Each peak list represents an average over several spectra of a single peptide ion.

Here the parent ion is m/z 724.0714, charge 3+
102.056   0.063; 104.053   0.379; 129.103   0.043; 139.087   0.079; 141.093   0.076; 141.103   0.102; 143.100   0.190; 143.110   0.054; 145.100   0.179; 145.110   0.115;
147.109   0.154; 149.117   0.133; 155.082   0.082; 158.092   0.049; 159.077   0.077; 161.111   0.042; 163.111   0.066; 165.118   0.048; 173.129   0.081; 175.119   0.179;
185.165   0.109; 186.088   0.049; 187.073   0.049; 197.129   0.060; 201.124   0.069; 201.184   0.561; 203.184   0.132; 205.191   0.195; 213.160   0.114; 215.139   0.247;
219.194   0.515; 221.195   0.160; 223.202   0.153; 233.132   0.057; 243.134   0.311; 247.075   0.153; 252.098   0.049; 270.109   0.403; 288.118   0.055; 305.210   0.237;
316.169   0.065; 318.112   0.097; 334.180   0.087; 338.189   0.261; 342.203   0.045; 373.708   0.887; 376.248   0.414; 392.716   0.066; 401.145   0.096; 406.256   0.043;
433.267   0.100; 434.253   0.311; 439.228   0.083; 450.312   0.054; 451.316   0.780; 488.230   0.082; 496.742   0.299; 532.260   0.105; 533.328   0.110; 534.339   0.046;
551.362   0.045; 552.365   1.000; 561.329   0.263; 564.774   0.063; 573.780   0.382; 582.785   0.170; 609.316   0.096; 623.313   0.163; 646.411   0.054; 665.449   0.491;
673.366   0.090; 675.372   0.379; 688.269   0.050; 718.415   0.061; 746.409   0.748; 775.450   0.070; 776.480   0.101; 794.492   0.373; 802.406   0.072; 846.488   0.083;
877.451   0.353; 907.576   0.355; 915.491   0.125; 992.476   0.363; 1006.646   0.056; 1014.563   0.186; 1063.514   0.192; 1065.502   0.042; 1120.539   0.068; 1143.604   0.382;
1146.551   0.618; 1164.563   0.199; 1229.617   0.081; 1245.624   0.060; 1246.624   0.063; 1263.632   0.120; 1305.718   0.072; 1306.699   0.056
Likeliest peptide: [iTRAQ8plex]-AGQNAMDATVLEITK[iTRAQ8plex] (almost certain, 99%)
Modified residues: an iTRAQ 8-plex tag on the N-terminus and an iTRAQ 8-plex tag on K15 | Elemental formula: C79[13C]14H160N24[15N]2O30S | Matched intensity: 54% | Backbone bonds with an ion: 14 of 14 | Species: Escherichia coli | Order taken from the database: none
Marked peaks: 451.316 (y1+) | 552.365 (y2+) | 665.449 (y3+) | 794.492 (y4+) | 907.576 (y5+) | 1006.646 (y6+) | 376.248 (b1+) | 433.267 (b2+) | 561.329 (b3+) | 675.372 (b4+) | 746.409 (b5+) | 877.451 (b6+) | 992.476 (b7+) | 1063.514 (b8+) | 1164.563 (b9+) | 1263.632 (b10+) | 776.480 (y4-H2O+) | 1146.551 (b9-H2O+) | 1245.624 (b10-H2O+) | 718.415 (a5+) | 158.092 (int GQ-CO) | 159.077 (int DA-CO) | 173.129 (int TV-CO) | 185.165 (int VL-CO) | 186.088 (int GQ) | 187.073 (int DA) | 197.129 (int IT-H2O) | 201.124 (int TV) | 213.160 (int VL) | 215.139 (int IT) | 243.134 (int LE) | 247.075 (int MD) | 270.109 (int DAT-H2O) | 288.118 (int DAT) | 318.112 (int AMD) | 342.203 (int VLE) | 102.056 (immonium E) | 104.053 (immonium M) | 305.210 (intact tag) | 1246.624 (b10-H2O+ 13C)

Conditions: The sample material stems from Escherichia coli. Method used for fragmentation: HCD.